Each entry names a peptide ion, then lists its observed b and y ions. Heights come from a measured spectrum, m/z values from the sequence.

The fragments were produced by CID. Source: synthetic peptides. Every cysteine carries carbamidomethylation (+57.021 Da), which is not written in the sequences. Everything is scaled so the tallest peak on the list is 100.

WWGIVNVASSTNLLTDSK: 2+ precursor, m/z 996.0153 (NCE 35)
349.172	4	y3
373.166	7	b2
430.187	8	b3
450.219	10	y4
489.759	1	y9^2
533.275	3	y10^2
543.271	11	b4
563.304	9	y5
618.328	4	y12^2
642.340	12	b5
675.349	2	y13^2
676.388	6	y6
724.883	4	y14^2
756.383	9	b6
781.425	5	y15^2
790.430	14	y7
809.936	3	y16^2
855.451	26	b7
891.478	18	y8
902.976	6	y17^2
926.488	13	b8
978.510	46	y9
1013.520	7	b9
1065.542	59	y10
1100.552	5	b10
1136.579	100	y11
1201.600	3	b11
1235.648	20	y12
1315.643	4	b12
1349.691	57	y13
1428.727	16	b13
1448.759	40	y14
1541.811	10	b14
1561.843	5	y15
1618.865	27	y16
1642.859	3	b15
1757.886	5	b16
1804.944	1	y17
1844.918	5	b17

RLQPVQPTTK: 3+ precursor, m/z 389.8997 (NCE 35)
147.113	3	y1
175.108	1	y3^2
199.629	2	b3^2
223.634	6	y4^2
248.156	15	b4^2
248.160	15	y2
270.192	4	b2
287.663	7	y5^2
297.690	100	b5^2
337.198	1	y6^2
349.208	1	y3
361.719	29	b6^2
398.251	29	b3
410.245	1	b7^2
446.261	42	y4
449.753	1	y8^2
495.304	1	b4
506.295	2	y9^2
511.293	9	b9^2
574.320	81	y5
594.372	5	b5
673.388	1	y6
722.431	2	b6
770.441	1	y7
819.484	1	b7

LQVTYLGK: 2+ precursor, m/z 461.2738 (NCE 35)
147.113	3	y1
204.134	8	y2
242.150	48	b2
291.168	1	y5^2
317.218	15	y3
341.218	12	b3
404.732	27	y7^2
442.266	6	b4
480.282	11	y4
581.329	30	y5
605.329	7	b5
680.398	100	y6
718.413	8	b6
775.435	6	b7
808.456	10	y7

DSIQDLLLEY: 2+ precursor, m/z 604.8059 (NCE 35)
182.081	13	y1
203.066	1	b2
311.124	19	y2
316.150	3	b3
424.208	68	y3
444.209	10	b4
537.292	100	y4
559.236	9	b5
650.376	8	y5
672.320	88	b6
765.403	18	y6
785.404	96	b7
893.461	4	y7
898.488	40	b8
1006.546	1	y8
1027.531	65	b9

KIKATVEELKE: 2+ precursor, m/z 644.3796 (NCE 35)
242.186	14	b2
276.155	14	y2
321.221	1	b6^2
324.166	1	y5^2
370.281	5	b3
373.700	1	y6^2
389.239	19	y3
424.224	3	y7^2
441.318	5	b4
450.263	2	b8^2
506.806	9	b9^2
518.282	8	y4
523.790	17	y9^2
542.366	6	b5
570.853	97	b10^2
580.332	24	y10^2
647.325	1	y5
746.393	7	y6
770.477	17	b7
847.441	17	y7
899.520	48	b8
918.478	32	y8
1012.604	100	b9
1046.573	33	y9
1140.699	15	b10
1159.657	16	y10

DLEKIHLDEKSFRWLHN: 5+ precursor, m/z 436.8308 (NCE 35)
133.061	1	y1
192.106	1	y3^2
229.118	3	b2
242.466	1	y5^3
246.138	1	b6^3
270.120	1	y2
285.145	1	y4^2
291.489	1	y6^3
300.174	1	b5^2
320.500	1	y7^3
322.175	1	b8^3
358.161	1	b3
363.196	3	y5^2
363.198	3	y8^3
365.189	1	b9^3
368.703	1	b6^2
383.204	1	y3
406.212	81	y9^3
407.887	1	b10^3
425.245	4	b7^2
436.898	1	b11^3
444.555	1	y10^3
480.246	14	y7^2
482.249	2	y11^3
482.759	100	b8^2
485.921	2	b12^3
527.936	3	y12^3
537.954	1	b13^3
544.293	1	y8^2
547.280	1	b9^2
565.630	2	y13^3
569.283	1	y4
599.340	1	b5
608.329	1	y14^3
611.327	1	b10^2
637.676	1	b15^3
651.343	1	y15^3
654.843	1	b11^2
666.328	1	y10^2
683.362	1	b16^3
722.870	1	y11^2
725.384	1	y5
728.378	1	b12^2
736.399	4	b6
806.428	1	b13^2
849.483	1	b7
872.453	1	y6
911.989	1	y14^2
964.510	1	b8
1033.052	1	y16^2
1093.552	1	b9

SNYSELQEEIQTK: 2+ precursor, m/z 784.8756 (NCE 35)
248.160	14	y2
365.146	17	b3
374.198	1	y6^2
376.219	36	y3
438.227	1	y7^2
452.178	7	b4
489.303	47	y4
559.290	1	y9^2
581.220	15	b5
602.806	1	y10^2
618.346	52	y5
684.338	69	y11^2
694.304	32	b6
741.360	5	y12^2
747.388	90	y6
822.363	24	b7
875.447	100	y7
951.405	25	b8
988.531	90	y8
1080.448	33	b9
1117.573	39	y9
1193.532	56	b10
1204.606	76	y10
1321.591	31	b11
1367.669	15	y11
1422.638	18	b12

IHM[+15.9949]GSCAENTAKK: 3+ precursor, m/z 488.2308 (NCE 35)
138.108	1	y2^2
147.113	2	y1
224.150	1	y4^2
228.107	1	b4^2
251.150	24	b2
271.623	2	b5^2
275.208	2	y2
281.171	4	y5^2
345.693	2	y6^2
346.245	4	y3
351.639	2	b6^2
381.211	4	y7^2
387.157	3	b7^2
398.186	5	b3
447.293	6	y4
455.207	20	b4
461.227	31	y8^2
504.743	2	y9^2
508.700	2	b9^2
533.253	18	y10^2
542.239	3	b5
559.224	5	b10^2
561.336	12	y5
594.742	3	b11^2
606.771	100	y11^2
658.790	8	b12^2
675.300	19	y12^2
690.378	8	y6
702.270	2	b6
761.415	4	y7
773.307	4	b7
902.349	2	b8
921.446	1	y8
1008.478	1	y9
1016.392	1	b9
1065.499	1	y10
1117.440	1	b10
1188.477	2	b11
1212.535	1	y11

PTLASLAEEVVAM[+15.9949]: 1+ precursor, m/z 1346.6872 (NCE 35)
383.229	2	b4
435.227	1	y4
470.261	2	b5
564.270	1	y5
583.345	6	b6
654.382	7	b7
693.312	2	y6
764.349	3	y7
783.425	12	b8
877.434	1	y8
912.467	45	b9
964.466	2	y9
1011.536	100	b10
1035.503	1	y10
1110.604	89	b11
1148.587	1	y11
1181.641	63	b12
1249.634	1	y12

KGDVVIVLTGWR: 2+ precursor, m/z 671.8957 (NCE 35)
301.151	13	b3
356.224	1	b7^2
361.198	3	y2
366.214	1	y6^2
400.219	13	b4
418.220	16	y3
463.289	1	b9^2
472.290	2	y8^2
491.800	2	b10^2
499.287	28	b5
519.267	27	y4
521.824	4	y9^2
579.338	2	y10^2
607.848	7	y11^2
612.372	30	b6
632.352	44	y5
711.440	18	b7
731.420	68	y6
824.524	15	b8
844.504	100	y7
925.572	13	b9
943.572	71	y8
982.593	5	b10
1042.641	26	y9
1157.668	10	y10
1168.672	5	b11
1214.689	43	y11

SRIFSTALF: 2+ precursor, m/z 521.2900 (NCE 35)
166.086	26	y1
244.140	2	b2
279.170	16	y2
296.166	1	b5^2
350.207	2	y3
357.224	2	b3
382.208	16	b7^2
438.751	100	b8^2
451.255	4	y4
504.293	11	b4
538.287	5	y5
591.325	4	b5
685.356	2	y6
692.373	5	b6
763.410	42	b7
798.440	2	y7
876.494	89	b8